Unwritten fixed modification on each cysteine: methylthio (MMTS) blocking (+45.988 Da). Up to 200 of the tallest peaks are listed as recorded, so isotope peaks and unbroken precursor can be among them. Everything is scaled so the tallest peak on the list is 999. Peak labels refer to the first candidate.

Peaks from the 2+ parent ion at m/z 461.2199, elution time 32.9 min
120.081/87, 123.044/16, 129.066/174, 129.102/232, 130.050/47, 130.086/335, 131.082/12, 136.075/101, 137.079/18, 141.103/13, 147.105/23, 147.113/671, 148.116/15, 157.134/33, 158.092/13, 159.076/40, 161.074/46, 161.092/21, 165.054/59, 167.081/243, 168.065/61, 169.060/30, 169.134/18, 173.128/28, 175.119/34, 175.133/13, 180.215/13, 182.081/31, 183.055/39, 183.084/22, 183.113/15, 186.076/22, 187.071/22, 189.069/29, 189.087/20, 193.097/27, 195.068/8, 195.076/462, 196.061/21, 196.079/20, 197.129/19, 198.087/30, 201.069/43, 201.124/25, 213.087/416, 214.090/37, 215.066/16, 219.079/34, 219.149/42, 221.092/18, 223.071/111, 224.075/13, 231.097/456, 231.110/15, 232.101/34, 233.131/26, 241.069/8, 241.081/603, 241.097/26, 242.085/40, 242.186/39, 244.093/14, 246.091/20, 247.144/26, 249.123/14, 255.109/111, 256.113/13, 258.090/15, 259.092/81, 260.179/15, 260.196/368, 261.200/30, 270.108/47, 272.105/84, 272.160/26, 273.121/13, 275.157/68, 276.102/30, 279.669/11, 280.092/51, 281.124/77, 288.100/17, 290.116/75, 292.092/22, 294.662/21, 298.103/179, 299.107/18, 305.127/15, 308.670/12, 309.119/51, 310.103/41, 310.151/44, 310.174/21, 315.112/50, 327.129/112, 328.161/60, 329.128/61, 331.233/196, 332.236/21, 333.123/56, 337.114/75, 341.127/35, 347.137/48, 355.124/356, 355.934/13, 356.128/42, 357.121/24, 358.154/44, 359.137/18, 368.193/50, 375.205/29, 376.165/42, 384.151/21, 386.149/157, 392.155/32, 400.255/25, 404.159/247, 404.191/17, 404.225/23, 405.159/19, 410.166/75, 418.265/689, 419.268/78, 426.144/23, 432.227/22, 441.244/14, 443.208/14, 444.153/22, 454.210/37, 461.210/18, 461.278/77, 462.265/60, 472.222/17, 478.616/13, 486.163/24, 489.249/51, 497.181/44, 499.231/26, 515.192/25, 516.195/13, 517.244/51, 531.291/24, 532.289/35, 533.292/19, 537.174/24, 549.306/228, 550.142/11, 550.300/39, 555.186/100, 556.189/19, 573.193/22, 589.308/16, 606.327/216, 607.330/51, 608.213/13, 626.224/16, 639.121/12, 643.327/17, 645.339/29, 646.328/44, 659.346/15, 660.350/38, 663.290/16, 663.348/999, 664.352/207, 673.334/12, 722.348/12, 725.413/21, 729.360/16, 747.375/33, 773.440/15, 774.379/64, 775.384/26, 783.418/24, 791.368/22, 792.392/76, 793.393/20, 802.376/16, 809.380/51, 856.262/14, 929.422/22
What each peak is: 663.348 = y7 | 418.265 = y4 | 147.113 = y1 | 241.081 = b2-H2O | 231.097 = a2 | 260.196 = y2 | 355.124 = b4-H2O | 130.086 = y1-NH3 | 129.102 = y1-H2O | 549.306 = y5 | 606.327 = y6 | 664.352 = y7 13C | 331.233 = y3 | 298.103 = b3-H2O | 272.105 = internal MSA-H2O | 259.092 = b2 | 419.268 = y4 13C | 792.392 = y8 | 290.116 = internal MSA | 275.157 = y5^2+ | 774.379 = y8-H2O | 333.123 = internal GGMS | 607.330 = y6 13C | 347.137 = internal GMSA | 161.074 = internal GM-CO | 646.328 = y7-NH3 | 201.069 = internal MS-H2O | 356.128 = b4-H2O 13C | 159.076 = internal SA | 242.085 = b2-H2O 13C | 242.186 = y2-H2O | 232.101 = a2 13C | 219.079 = internal MS | 261.200 = y2 13C | 169.060 = internal EG-H2O | 276.102 = internal GMS | 189.069 = internal GM | 645.339 = y7-H2O | 775.384 = y8-H2O 13C | 272.160 = internal SAI | 201.124 = y4-NH3^2+ | 400.255 = y4-H2O | 486.163 = b5-H2O | 531.291 = y5-H2O | 187.071 = internal EG | 573.193 = b6-H2O | 332.236 = y3 13C | 294.662 = y6-H2O^2+ | 793.393 = y8 13C | 246.091 = internal GGM | 299.107 = b3-H2O 13C | 148.116 = y1 13C | 258.090 = internal GMS-H2O | 244.093 = internal EGG | 131.082 = internal SA-CO
Top hit: EEGGMSAIK
Chance of being right: 99%
Other candidates: none
Formula: C37H64N10O15S
Theoretical neutral mass: 920.4273 Da
Precursor error: -2.3 ppm
Bond coverage: 8 of 8
Observed mass: 920.425 Da

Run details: This sample is of Marchantia polymorpha origin. Protein digestion was performed with trypsin. MS2 spectra: HCD, acquired on Orbitrap Exploris 480.